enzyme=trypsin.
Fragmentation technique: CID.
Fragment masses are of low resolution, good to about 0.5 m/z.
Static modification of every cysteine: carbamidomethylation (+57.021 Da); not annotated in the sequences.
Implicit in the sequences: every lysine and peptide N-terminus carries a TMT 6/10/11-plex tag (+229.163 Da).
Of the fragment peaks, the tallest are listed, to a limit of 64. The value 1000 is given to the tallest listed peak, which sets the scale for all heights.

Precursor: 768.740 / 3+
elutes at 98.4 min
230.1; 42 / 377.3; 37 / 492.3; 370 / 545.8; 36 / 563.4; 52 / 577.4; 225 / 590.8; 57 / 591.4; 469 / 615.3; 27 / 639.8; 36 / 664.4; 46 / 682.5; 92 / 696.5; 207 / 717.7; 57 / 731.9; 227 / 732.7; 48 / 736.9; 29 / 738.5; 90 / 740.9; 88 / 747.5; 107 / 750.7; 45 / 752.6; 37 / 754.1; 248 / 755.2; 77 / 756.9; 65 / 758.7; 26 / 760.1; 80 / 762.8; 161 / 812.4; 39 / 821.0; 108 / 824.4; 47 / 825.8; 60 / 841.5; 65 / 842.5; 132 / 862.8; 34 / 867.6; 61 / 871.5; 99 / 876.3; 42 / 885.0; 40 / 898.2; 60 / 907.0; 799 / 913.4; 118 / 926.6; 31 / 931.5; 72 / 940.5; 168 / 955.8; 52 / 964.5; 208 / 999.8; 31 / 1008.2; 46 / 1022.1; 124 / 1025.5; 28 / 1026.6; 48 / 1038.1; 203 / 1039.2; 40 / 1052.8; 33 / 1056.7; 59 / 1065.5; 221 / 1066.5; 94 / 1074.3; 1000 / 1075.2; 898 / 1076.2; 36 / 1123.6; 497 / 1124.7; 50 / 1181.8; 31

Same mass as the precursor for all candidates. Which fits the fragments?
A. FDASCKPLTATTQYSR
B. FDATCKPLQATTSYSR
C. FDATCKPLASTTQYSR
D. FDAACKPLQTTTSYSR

(C)

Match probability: 0.99
Matched peaks: 842.5 is y7 | 913.4 is y8 | 1026.6 is y9 | 1123.6 is y10 | 740.9 is y11++ | 821.0 is y12++ | 871.5 is y13++ | 907.0 is y14++ | 964.5 is y15++ | 377.3 is b1 | 492.3 is b2 | 563.4 is b3 | 664.4 is b4 | 1181.8 is b6 | 591.4 is b6++ | 696.5 is b8++ | 940.5 is b13++ | 1022.1 is b14++ | 1065.5 is b15++ | 738.5 is y6-NH3 | 731.9 is b9++ or y11-H2O++ | 762.8 is precursor-H2O+++ | 1124.7 is y10 13C